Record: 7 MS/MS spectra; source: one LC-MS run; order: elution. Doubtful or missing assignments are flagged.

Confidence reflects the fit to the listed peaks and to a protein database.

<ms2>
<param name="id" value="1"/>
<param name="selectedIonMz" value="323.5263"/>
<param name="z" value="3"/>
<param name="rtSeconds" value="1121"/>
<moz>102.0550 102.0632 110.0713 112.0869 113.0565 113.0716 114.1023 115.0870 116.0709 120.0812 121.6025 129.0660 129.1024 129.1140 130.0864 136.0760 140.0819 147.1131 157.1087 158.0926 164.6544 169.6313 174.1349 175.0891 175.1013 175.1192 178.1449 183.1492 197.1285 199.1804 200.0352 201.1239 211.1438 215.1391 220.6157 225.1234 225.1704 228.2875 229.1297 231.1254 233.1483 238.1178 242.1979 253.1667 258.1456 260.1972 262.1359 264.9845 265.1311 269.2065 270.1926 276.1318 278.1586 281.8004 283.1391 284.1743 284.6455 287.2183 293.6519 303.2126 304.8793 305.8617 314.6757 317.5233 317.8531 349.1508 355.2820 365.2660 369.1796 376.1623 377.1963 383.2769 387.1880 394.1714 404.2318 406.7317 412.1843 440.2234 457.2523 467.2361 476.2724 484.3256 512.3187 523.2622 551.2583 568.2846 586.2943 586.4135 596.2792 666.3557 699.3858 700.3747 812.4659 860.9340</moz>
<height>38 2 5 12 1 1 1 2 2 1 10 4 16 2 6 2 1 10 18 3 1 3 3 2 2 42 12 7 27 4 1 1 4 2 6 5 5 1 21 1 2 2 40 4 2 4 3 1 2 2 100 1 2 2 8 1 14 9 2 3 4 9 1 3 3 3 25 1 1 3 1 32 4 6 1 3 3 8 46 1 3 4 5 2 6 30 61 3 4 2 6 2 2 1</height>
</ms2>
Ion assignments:
m/z 270.1926: b2
m/z 586.2943: y5
m/z 457.2523: y4
m/z 175.1192: y1
m/z 242.1979: a2
m/z 102.0550: immonium E
m/z 383.2769: b3
m/z 568.2846: y5-H2O
m/z 355.2820: a3
m/z 229.1297: y4(2+)
m/z 157.1087: y1-H2O
m/z 284.6455: y5-H2O(2+)
m/z 112.0869: immonium R-NH3
m/z 283.1391: int N[Ammonia-loss]GK
m/z 440.2234: y4-NH3
m/z 699.3858: y6
m/z 220.6157: y4-NH3(2+)
m/z 512.3187: b4
m/z 484.3256: a4
m/z 253.1667: b2-NH3
m/z 158.0926: y1-NH3
m/z 317.8531: precursor-NH3(3+)
m/z 317.5233: precursor-H2O(3+)
m/z 412.1843: int EN[Ammonia-loss]GK
m/z 303.2126: y2
m/z 406.7317: y7(2+)
m/z 129.1140: a1
m/z 812.4659: y7
m/z 293.6519: y5(2+)
m/z 666.3557: b6
m/z 365.2660: b3-H2O
Candidate: RLIEN[Ammonia-loss]GKR [75%]; or none of these [25%]

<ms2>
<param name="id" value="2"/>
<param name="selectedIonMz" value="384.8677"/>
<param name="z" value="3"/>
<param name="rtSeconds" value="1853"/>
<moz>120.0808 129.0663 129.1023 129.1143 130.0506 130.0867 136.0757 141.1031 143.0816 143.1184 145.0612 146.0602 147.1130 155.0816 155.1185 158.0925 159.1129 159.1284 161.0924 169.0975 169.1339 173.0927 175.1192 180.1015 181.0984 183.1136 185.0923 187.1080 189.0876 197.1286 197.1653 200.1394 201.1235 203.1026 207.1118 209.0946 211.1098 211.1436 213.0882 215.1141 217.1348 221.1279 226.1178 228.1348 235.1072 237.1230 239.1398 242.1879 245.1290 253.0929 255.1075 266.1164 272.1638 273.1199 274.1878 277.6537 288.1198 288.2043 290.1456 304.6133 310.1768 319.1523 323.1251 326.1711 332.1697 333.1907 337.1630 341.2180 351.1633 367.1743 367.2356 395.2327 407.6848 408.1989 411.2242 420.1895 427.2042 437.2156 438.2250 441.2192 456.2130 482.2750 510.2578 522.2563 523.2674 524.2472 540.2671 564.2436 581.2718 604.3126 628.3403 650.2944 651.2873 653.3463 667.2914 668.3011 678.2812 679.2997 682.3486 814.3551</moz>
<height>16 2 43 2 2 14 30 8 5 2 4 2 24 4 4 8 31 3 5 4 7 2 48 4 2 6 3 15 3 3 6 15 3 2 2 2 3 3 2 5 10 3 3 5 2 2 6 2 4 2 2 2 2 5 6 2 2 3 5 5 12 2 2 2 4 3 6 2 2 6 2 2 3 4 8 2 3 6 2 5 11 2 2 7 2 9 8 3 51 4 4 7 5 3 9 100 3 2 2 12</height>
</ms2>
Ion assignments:
m/z 175.1192: y1
m/z 120.0808: immonium F
m/z 814.3551: y6
m/z 456.2130: y7(2+)
m/z 667.2914: y5
m/z 158.0925: y1-NH3
m/z 273.1199: y2-NH3
m/z 290.1456: y2
m/z 407.6848: y6(2+)
m/z 427.2042: y3
m/z 129.1143: immonium R
m/z 242.1879: b2
Candidate: KIPFSH[Oxidation]HDR [60%]; or none of these [40%]

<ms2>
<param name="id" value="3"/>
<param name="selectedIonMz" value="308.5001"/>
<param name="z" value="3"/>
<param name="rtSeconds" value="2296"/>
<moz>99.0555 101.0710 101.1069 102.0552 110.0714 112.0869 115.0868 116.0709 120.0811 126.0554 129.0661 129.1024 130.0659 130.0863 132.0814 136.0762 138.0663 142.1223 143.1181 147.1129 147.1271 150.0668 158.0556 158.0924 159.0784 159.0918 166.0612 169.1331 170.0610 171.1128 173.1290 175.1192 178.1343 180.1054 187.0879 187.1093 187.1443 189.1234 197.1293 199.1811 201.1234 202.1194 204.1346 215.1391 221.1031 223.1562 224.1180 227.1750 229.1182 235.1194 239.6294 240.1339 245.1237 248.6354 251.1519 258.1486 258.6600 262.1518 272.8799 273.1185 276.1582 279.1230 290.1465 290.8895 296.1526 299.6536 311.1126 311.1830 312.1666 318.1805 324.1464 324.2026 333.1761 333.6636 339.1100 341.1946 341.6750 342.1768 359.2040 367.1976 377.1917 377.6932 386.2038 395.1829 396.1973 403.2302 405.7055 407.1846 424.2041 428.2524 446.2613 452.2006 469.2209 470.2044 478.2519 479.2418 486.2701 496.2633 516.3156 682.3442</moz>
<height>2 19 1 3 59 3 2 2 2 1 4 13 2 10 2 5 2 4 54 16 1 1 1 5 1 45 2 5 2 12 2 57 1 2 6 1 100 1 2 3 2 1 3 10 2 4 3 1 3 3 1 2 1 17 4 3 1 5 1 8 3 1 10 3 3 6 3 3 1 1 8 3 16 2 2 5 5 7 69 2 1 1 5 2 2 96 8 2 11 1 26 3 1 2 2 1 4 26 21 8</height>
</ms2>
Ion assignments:
m/z 359.2040: y3
m/z 110.0714: immonium H
m/z 175.1192: y1
m/z 143.1181: a2
m/z 159.0918: immonium W
m/z 496.2633: y4
m/z 101.0710: int GA-CO
m/z 248.6354: y4(2+)
m/z 171.1128: b2
m/z 682.3442: y5
m/z 324.1464: int WH
m/z 405.7055: y7(2+)
m/z 342.1768: y3-NH3
m/z 158.0924: y1-NH3
m/z 341.1946: y3-H2O
m/z 341.6750: y5(2+)
m/z 262.1518: y2
m/z 129.0661: int GA
m/z 296.1526: int WH-CO
m/z 112.0869: immonium R-NH3
m/z 235.1194: int HP
m/z 180.1054: y3(2+)
m/z 478.2519: y4-H2O
m/z 395.1829: int AWH
m/z 479.2418: y4-NH3
m/z 239.6294: y4-H2O(2+)
m/z 245.1237: y2-NH3
m/z 377.1917: y6(2+)
Candidate: IGAWHPSR [99%]
Explained intensity: 48% | Taxon: Bombyx mori | Order not fixed by the main ion series: none

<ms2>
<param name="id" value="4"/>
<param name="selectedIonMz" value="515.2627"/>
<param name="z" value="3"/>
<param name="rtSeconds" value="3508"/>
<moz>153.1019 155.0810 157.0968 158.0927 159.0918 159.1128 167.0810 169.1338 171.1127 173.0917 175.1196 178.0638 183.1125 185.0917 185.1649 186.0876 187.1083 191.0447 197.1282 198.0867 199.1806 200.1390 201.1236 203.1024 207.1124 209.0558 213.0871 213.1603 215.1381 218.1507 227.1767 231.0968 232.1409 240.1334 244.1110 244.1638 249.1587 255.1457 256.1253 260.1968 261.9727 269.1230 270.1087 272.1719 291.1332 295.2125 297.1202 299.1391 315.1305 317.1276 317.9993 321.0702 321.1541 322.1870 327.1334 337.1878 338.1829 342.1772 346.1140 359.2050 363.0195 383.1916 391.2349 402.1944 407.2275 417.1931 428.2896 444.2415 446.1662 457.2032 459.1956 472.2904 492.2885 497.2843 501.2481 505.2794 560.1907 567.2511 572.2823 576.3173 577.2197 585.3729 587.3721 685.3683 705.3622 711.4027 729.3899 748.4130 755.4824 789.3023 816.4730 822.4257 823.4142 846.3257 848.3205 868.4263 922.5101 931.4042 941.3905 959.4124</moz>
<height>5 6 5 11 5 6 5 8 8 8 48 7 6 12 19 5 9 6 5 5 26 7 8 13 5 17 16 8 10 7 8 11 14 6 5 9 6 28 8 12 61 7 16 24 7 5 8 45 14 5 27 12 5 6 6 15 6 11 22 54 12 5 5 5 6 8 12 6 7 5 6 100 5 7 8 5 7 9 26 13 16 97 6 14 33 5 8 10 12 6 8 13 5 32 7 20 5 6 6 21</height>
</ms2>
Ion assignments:
m/z 472.2904: y4
m/z 585.3729: y5
m/z 359.2050: y3
m/z 175.1196: y1
m/z 846.3257: b7
m/z 255.1457: y2-NH3
m/z 272.1719: y2
m/z 959.4124: b8
m/z 577.2197: b4
m/z 270.1087: int PDG
m/z 755.4824: y7
m/z 158.0927: y1-NH3
m/z 342.1772: y3-NH3
m/z 417.1931: b3
m/z 560.1907: b4-NH3
m/z 789.3023: b6
m/z 941.3905: b8-H2O
m/z 240.1334: b2-NH3
m/z 383.1916: int PDGI
Candidate: KQC[Carbamidomethyl]C[Carbamidomethyl]PDGIIISPR [99%]
Explained intensity: 37% | Taxon: Bombyx mori | Order not fixed by the main ion series: K1-C3, P5-D6

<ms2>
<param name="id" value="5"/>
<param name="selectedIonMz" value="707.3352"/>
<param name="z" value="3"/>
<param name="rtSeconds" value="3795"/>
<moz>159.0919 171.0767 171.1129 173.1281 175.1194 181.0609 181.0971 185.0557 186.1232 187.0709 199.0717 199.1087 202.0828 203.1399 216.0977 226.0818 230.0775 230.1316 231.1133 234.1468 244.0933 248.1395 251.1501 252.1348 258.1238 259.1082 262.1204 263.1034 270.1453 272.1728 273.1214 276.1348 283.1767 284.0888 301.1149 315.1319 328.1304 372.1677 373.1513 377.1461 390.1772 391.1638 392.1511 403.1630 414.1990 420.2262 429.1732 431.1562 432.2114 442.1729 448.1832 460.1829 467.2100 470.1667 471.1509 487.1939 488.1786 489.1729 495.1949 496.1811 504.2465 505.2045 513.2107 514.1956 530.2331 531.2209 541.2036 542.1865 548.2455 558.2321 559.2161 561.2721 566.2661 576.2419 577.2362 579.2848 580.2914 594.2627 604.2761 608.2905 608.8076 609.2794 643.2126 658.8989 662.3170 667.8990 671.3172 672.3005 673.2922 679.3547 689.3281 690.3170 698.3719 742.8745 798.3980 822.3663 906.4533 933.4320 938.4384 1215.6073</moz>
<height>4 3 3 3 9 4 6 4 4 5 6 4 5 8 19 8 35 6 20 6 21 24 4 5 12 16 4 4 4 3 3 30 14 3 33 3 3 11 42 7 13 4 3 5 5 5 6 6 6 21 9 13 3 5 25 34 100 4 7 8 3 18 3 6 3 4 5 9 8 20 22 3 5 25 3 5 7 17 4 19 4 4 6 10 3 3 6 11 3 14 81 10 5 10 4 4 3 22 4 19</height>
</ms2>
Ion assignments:
m/z 488.1786: b4-H2O
m/z 689.3281: y6-H2O
m/z 373.1513: b3-H2O
m/z 933.4320: y8
m/z 244.0933: b2
m/z 1215.6073: y11
m/z 216.0977: a2
m/z 283.1767: int PGK
m/z 690.3170: y6-NH3
m/z 742.8745: y14(2+)
m/z 226.0818: b2-H2O
m/z 234.1468: y2
m/z 420.2262: y3
m/z 403.1630: int TDW
m/z 252.1348: int PTA-H2O
m/z 270.1453: int PTA
m/z 938.4384: y17(2+)
m/z 159.0919: immonium W
m/z 391.1638: b3
m/z 798.3980: y15-H2O(2+)
Candidate: NEFDEPTAPGKPEATDWSK with an M+1 precursor [40%]; or none of these [60%]

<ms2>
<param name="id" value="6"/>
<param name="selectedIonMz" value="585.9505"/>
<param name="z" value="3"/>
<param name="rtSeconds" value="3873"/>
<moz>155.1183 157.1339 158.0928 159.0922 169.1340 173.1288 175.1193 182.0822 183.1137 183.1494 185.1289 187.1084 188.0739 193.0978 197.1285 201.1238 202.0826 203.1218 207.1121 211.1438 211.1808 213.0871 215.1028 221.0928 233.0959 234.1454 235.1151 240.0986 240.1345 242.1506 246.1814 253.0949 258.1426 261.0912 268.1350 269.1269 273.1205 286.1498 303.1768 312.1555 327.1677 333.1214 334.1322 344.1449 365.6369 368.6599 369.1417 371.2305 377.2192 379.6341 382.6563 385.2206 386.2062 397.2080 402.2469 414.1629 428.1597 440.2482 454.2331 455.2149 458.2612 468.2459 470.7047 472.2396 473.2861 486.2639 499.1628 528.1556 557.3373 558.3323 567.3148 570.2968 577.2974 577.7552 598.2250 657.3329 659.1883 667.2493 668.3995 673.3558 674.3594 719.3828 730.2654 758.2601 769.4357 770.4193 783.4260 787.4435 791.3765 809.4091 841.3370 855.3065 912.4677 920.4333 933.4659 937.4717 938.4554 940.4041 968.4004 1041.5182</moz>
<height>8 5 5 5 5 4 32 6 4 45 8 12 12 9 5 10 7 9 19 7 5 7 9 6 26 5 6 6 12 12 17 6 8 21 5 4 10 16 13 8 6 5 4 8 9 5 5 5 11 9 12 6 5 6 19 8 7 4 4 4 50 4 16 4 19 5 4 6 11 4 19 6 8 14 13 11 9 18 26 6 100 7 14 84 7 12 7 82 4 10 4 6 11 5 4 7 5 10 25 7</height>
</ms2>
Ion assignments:
m/z 674.3594: y6
m/z 758.2601: b6
m/z 787.4435: y7
m/z 183.1494: int PI-CO
m/z 175.1193: y1
m/z 968.4004: b8
m/z 473.2861: y4
m/z 402.2469: y3
m/z 286.1498: y2-NH3
m/z 730.2654: a6
m/z 303.1768: y2
m/z 598.2250: b5
m/z 770.4193: y7-NH3
m/z 657.3329: y6-NH3
m/z 201.1238: int LS
m/z 940.4041: a8
m/z 273.1205: int SNA
m/z 379.6341: b6(2+)
m/z 203.1218: a2
m/z 202.0826: int SN
m/z 428.1597: b7(2+)
m/z 769.4357: y7-H2O
m/z 211.1438: int PI
m/z 855.3065: b7
m/z 570.2968: y5-NH3
m/z 528.1556: int DHDC[Carbamidomethyl]
m/z 253.0949: int DH
m/z 385.2206: y3-NH3
m/z 158.0928: y1-NH3
m/z 386.2062: int LSNA
m/z 183.1137: int LS-H2O
m/z 173.1288: int LS-CO
m/z 499.1628: int MDHD
Candidate: VMDHDC[Carbamidomethyl]PILSNAVQR with an M+1 precursor [99%]
Explained intensity: 50% | Taxon: Bombyx mori | Order not fixed by the main ion series: V1-D5, S10-N11

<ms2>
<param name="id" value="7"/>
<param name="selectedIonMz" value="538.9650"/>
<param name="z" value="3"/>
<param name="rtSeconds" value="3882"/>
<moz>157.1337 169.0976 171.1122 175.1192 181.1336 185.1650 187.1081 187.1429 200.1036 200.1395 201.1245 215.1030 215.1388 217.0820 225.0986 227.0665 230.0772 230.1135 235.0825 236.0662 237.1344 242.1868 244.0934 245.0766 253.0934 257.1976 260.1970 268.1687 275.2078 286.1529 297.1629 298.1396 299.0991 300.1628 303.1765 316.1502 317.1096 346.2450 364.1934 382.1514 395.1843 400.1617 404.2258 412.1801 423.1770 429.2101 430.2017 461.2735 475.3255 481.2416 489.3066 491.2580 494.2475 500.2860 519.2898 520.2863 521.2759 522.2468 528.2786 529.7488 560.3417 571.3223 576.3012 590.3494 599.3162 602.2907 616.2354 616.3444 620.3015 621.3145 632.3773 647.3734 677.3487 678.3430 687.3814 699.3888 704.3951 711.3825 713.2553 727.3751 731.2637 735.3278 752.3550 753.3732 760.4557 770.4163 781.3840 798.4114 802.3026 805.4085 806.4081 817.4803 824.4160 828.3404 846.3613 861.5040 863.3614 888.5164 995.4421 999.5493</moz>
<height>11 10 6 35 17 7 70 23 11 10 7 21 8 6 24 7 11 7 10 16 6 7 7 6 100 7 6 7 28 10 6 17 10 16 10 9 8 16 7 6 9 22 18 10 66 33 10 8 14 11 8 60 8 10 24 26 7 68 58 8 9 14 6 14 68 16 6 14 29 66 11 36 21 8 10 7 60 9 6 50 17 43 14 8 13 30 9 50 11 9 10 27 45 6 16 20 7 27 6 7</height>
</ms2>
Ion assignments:
m/z 599.3162: b5
m/z 704.3951: y6
m/z 528.2786: b4
m/z 727.3751: b6
m/z 798.4114: b7
m/z 429.2101: b3
m/z 770.4163: a7
m/z 275.2078: y2
m/z 817.4803: y7
m/z 888.5164: y8
m/z 298.1396: int DSL-H2O
m/z 590.3494: y5
m/z 571.3223: a5
m/z 475.3255: y4
m/z 299.0991: int NDS-H2O
m/z 412.1801: b3-NH3
m/z 500.2860: a4
m/z 316.1502: int DSL
m/z 781.3840: b7-NH3
m/z 317.1096: int NDS
m/z 364.1934: b6(2+)
m/z 257.1976: y2-H2O
m/z 999.5493: y9-NH3
Candidate: [Acetyl]-RTEVAQAINDSLKK [55%]; or none of these [45%]

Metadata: The analysed material came from Bombyx mori. The sample: material: whole animal; time: egg, freshly laid (white); stage: egg. The proteins underwent trypsin digestion. Precursors were fragmented using HCD; instrument: Orbitrap Exploris 480.